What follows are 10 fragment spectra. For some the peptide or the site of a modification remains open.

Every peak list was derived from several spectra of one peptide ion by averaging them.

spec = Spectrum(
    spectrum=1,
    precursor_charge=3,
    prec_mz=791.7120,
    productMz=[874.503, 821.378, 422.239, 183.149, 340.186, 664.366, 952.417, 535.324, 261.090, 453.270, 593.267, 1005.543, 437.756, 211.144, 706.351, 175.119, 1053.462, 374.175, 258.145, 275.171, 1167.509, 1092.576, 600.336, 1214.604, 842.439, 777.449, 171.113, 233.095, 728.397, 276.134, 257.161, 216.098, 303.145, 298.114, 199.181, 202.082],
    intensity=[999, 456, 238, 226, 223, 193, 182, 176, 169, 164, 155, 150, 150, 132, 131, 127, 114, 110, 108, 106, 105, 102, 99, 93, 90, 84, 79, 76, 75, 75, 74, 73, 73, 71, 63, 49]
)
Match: YRSGEIDMTNNSMPIELFQK [confident]
Peak labels:
internal-PI-CO	183.149
internal-NS	202.082
internal-PI	211.144
internal-TN	216.098
internal-MT	233.095
y2-H2O	257.161
y2-NH3	258.145
y2	275.171
internal-FQ	276.134
b2-NH3	303.145
internal-PIE	340.186
y3	422.239
y7^2	437.756
internal-PIEL	453.270
y4	535.324
b5	593.267
internal-PIELF	600.336
y5	664.366
b6	706.351
internal-PIELFQ	728.397
y6	777.449
b7	821.378
y7	874.503
b8	952.417
y8	1005.543
b9	1053.462
y9	1092.576
b10	1167.509

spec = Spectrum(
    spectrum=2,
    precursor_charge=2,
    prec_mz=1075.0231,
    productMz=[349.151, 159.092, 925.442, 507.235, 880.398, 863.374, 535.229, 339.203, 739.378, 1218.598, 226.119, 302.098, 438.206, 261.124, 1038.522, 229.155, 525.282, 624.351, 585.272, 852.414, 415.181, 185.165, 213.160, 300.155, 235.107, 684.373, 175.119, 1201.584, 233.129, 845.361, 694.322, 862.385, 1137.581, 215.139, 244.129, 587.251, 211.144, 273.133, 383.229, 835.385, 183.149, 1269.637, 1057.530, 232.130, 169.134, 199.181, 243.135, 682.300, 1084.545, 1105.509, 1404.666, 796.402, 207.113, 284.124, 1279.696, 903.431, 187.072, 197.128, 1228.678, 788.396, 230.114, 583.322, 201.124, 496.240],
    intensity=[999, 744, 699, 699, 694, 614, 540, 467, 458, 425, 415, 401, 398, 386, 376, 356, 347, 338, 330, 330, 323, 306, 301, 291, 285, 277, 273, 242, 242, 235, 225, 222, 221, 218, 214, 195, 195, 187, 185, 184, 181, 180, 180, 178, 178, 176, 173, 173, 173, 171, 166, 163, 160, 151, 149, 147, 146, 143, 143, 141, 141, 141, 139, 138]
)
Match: YANWPTFPQLWVDGELVGG [fairly confident]
Peak labels:
Imm-W	159.092
a2	207.113
y3	232.130
b2	235.107
internal-GEL	300.155
internal-DGE	302.098
internal-PQL	339.203
b3	349.151
internal-DGEL	415.181
a4	507.235
internal-PQLW	525.282
b4	535.229
internal-PQLWV	624.351
internal-PTFPQL	684.373
internal-PQLWVD	739.378
a7	852.414
b7-H2O	862.385
b7-NH3	863.374
b7	880.398
b9	1105.509
b10	1218.598
y12	1269.637
b11	1404.666

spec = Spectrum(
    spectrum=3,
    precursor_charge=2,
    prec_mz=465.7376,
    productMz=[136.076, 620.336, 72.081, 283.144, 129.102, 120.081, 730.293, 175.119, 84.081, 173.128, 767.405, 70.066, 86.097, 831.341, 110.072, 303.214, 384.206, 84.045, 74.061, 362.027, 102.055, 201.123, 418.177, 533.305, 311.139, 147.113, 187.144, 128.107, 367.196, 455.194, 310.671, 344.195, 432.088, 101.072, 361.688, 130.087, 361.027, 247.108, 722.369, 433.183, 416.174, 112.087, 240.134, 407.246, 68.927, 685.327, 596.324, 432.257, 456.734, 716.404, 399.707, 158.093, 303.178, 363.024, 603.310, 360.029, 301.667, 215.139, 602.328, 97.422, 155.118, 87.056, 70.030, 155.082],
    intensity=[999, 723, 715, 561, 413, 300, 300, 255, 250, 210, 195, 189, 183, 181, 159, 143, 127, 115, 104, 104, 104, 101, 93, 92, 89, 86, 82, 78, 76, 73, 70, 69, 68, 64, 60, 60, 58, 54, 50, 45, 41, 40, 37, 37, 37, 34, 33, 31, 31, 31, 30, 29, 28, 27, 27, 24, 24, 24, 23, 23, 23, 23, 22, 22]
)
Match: YFSTEKR [confident]
Peak labels:
Imm-T	74.061
Imm-E-H2O	84.045
Imm-K-NH3	84.081
Imm-E	102.055
Imm-R-NH3	112.087
Imm-F	120.081
Imm-Y	136.076
y1-NH3	158.093
y1	175.119
a2	283.144
y5-H2O^2	301.667
y2	303.214
y5^2	310.671
b2	311.139
y6^2	384.206
y3	432.257
precursor-H2O^2	456.734
y4	533.305
y5-H2O	602.328
y5-NH3	603.310
y5	620.336
y6	767.405

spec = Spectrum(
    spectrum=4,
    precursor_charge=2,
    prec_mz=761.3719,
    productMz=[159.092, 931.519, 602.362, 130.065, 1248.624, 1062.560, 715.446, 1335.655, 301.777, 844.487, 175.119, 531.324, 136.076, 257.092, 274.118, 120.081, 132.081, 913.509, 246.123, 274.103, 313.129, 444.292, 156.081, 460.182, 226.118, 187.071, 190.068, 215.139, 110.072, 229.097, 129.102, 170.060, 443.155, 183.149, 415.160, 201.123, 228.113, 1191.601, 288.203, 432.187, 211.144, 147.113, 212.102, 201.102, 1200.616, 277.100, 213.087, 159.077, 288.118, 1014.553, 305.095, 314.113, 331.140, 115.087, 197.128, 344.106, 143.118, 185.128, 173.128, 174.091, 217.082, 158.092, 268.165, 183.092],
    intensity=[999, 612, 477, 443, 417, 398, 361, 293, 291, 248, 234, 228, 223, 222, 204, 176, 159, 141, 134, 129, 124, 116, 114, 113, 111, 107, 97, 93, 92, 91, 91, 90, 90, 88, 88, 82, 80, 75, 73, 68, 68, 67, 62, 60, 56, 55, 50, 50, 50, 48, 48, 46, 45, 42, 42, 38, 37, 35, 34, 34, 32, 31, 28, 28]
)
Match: WSGEMSEIASGVLR [confident]
Peak labels:
y1-NH3	158.092
internal-AS	159.077
Imm-W	159.092
y1	175.119
internal-IA	185.128
internal-GE	187.071
internal-SE	217.082
a2	246.123
internal-SGE	274.103
b2	274.118
y2	288.203
b3-H2O	313.129
b3	331.140
a4	432.187
y4	444.292
b4	460.182
y5	531.324
y6	602.362
y7	715.446
y8	844.487
y9-H2O	913.509
y9	931.519
y10	1062.560
y11	1191.601
y12	1248.624
y13	1335.655

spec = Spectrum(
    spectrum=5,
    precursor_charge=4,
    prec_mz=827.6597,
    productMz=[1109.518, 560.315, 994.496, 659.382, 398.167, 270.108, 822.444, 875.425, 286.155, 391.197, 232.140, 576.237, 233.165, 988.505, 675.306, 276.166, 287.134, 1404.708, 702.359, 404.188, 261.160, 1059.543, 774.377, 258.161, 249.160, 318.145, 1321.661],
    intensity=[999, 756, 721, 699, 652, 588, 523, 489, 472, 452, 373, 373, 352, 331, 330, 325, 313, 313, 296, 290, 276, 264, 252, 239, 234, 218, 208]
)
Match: VWPKFDGFVHSIGFAPGDQLDGDYVNAVTR [tentative]
Peak labels:
a2	258.161
internal-PGD	270.108
y2	276.166
b2	286.155
internal-KFD	391.197
internal-PGDQ	398.167
y5	560.315
y6	659.382
y7	822.444
y9	994.496
y10	1109.518

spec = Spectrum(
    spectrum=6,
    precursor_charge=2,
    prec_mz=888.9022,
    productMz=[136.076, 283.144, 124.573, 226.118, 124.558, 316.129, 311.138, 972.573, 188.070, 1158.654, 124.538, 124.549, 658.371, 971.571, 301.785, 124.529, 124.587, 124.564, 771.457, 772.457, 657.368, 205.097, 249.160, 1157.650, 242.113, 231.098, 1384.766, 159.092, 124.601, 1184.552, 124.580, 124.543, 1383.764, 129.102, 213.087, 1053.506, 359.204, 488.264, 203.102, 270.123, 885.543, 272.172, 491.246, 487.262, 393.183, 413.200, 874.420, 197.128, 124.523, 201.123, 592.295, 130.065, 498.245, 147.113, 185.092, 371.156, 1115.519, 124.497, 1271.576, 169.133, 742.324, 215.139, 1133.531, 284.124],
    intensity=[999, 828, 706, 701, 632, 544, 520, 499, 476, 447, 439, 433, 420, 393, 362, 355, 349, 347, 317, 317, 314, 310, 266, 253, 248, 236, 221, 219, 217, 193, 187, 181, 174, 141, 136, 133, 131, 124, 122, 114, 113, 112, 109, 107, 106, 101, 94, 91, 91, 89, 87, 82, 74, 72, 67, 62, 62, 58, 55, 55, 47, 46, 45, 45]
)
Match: YFMGDKPTLMSATEW [fairly confident]
Peak labels:
Imm-Y	136.076
Imm-W	159.092
y1	205.097
a2	283.144
b2	311.138
y2-H2O	316.129
b6	742.324
b9	1053.506
b10	1184.552
b11	1271.576

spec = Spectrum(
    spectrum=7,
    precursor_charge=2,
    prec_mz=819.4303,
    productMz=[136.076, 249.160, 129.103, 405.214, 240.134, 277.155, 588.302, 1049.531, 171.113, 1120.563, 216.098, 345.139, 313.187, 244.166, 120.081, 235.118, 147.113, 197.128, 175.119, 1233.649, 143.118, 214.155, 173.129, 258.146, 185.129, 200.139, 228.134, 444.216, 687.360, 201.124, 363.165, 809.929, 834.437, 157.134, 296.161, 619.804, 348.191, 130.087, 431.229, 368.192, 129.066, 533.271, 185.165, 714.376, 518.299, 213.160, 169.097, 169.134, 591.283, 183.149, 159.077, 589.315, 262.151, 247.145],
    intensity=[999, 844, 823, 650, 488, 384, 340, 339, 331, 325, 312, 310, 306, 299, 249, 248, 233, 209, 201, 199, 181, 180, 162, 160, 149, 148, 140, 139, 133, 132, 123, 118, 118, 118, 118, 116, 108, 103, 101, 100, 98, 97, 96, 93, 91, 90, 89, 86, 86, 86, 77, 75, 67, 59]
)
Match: YLQLASQFVSQEKP [confident]
Peak labels:
Imm-F	120.081
Imm-Y	136.076
internal-LA-CO	157.134
internal-AS	159.077
internal-LA	185.129
internal-SQ	216.098
internal-EK-H2O	240.134
y2	244.166
internal-FV	247.145
a2	249.160
internal-EK	258.146
b2	277.155
internal-QLA	313.187
internal-SQE	345.139
internal-SQF	363.165
b3	405.214
internal-VSQE	444.216
b4	518.299
y5	588.302
y5+i	589.315
y6	687.360
y7	834.437
y9	1049.531
y10	1120.563
y11	1233.649

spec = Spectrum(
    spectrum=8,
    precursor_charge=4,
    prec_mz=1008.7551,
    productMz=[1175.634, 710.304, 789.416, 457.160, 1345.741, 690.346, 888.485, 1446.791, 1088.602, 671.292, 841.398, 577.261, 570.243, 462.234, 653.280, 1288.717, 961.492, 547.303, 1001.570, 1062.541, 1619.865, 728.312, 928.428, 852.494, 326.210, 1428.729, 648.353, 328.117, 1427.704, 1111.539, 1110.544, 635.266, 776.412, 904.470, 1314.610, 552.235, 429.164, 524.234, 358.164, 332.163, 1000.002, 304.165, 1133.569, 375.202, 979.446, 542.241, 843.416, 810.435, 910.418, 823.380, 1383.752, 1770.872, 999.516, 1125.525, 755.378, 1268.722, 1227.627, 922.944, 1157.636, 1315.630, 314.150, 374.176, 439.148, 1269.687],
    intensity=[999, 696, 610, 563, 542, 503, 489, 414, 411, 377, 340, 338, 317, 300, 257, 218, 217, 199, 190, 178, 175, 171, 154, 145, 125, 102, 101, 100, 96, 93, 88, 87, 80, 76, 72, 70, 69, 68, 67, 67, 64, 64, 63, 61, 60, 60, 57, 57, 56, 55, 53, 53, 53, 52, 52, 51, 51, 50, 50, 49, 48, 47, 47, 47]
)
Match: VWSGNERDQELLTEDALDDLIPSFLLTGQQTPAFGR [fairly confident]
Peak labels:
internal-GQQ	314.150
internal-PSF	332.163
y5	547.303
y6	648.353
y7	776.412
y15^2	810.435
y8	904.470
y9	961.492
y10	1062.541
y11	1175.634
y12	1288.717
b11	1314.610
b11+i	1315.630
b12	1427.704
b12+i	1428.729
y15	1619.865

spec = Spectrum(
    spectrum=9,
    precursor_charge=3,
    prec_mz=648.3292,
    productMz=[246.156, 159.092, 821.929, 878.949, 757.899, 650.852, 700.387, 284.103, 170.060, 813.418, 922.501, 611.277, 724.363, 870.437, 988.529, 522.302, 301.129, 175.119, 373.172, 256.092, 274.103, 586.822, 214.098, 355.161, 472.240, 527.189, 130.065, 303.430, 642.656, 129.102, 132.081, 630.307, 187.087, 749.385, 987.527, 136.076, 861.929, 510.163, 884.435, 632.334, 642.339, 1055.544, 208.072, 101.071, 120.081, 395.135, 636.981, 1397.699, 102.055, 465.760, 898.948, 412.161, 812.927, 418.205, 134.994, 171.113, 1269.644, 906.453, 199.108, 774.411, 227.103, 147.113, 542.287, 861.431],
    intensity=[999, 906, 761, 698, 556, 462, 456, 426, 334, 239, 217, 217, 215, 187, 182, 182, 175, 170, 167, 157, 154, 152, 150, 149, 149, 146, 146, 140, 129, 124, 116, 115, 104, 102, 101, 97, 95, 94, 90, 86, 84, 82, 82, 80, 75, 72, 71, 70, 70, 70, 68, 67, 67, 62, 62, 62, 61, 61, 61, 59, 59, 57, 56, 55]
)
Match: WNQDVQELRAATLGDAR [confident]
Peak labels:
Imm-Q	101.071
Imm-E	102.055
Imm-W	159.092
internal-LG	171.113
y1	175.119
y2	246.156
b2-NH3	284.103
b2	301.129
b3-NH3	412.161
y4	418.205
y9^2	465.760
y10^2	522.302
b4-NH3	527.189
y11^2	586.822
y6	632.334
precursor-NH3^3	642.656
y12^2	650.852
y13^2	700.387
y14-NH3^2	749.385
y14^2	757.899
y8	774.411
y15-H2O^2	812.927
y15-NH3^2	813.418
y15^2	821.929
y16-NH3^2	870.437
y16^2	878.949

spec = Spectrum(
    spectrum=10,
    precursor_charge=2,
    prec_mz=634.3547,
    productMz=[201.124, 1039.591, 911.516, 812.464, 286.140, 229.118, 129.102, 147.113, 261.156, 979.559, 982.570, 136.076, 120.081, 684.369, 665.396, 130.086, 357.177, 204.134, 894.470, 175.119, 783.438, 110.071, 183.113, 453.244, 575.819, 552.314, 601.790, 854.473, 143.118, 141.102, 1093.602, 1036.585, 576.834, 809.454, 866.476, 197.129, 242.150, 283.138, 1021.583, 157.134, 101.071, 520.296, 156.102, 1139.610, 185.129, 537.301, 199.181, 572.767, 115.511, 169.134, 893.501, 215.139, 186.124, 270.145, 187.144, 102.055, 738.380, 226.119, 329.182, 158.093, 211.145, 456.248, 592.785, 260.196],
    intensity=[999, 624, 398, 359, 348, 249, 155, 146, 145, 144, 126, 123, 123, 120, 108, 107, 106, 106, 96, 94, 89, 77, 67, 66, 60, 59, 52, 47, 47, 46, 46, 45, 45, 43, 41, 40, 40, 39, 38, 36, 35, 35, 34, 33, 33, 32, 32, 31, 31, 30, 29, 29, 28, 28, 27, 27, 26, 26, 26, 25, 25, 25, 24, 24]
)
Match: DLGAVFLVGIGGK and a sodium ion in place of a proton (+21.982 Da), position not fixed by the fragments [confident]
Peak labels:
Imm-F	120.081
a2	201.124
y2	226.119
b2	229.118
internal-LGA	242.150
internal-FL	261.156
y3	283.138
b3	286.140
a4	329.182
b4	357.177
y5	453.244
b5	456.248
y11^2	520.296
y6	552.314
y7	665.396
y8	812.464
b9-H2O	854.473
y10	982.570
y11	1039.591

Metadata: The sample was sourced from Escherichia coli. Fragmentation was done with HCD.